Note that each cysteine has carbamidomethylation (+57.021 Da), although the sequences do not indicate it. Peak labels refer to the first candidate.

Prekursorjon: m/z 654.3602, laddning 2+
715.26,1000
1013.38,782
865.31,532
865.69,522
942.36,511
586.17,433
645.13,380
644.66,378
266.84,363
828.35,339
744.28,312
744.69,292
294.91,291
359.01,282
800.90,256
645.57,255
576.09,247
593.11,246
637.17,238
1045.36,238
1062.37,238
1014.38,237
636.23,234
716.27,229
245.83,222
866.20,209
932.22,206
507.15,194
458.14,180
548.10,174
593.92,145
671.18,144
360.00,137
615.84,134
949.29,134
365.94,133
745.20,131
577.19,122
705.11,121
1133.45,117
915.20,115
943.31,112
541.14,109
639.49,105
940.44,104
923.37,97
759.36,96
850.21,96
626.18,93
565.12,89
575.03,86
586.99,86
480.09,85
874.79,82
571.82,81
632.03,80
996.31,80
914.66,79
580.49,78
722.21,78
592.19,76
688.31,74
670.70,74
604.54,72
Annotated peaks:
  266.84 a2
  294.91 b2
  359.01 y3
  365.94 b3
  458.14 y4
  480.09 b4
  507.15 y9++
  565.12 a5
  575.03 b5-H2O
  576.09 b5-NH3
  577.19 b5-NH3 13C
  580.49 y10++
  586.17 y5
  586.99 y5 13C
  593.11 b5
  645.13 precursor-H2O++
  705.11 b6-NH3
  715.26 y6
  716.27 y6 13C
  722.21 b6
  828.35 y7
  850.21 b7
  932.22 b8-NH3
  942.36 y8
  943.31 y8 13C
  949.29 b8
  996.31 y9-NH3
  1013.38 y9
  1014.38 y9 13C
  1045.36 b9-NH3
  1062.37 b9
  1133.45 b10
Possible sequences:
- FFANLEQVLAR, probability 0.99
Modified residues: none
Formula: C61H94N16O16
Error: +1.9 ppm
Bond coverage: 10 of 10
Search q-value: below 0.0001
Precursor neutral mass: 1306.706 Da

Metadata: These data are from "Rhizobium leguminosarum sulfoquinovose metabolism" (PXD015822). organism=Rhizobium cf. leguminosarum. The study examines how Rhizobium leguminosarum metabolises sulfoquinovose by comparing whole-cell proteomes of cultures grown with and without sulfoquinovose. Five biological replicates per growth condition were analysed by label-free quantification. Conditions of this sample: material: whole cell lysate; treatment: sulfoquinovose. Proteolysis was carried out with trypsin. Precursors were fragmented using CID; instrument: LTQ Orbitrap Elite. Fragment masses are of low resolution, good to about 0.5 m/z.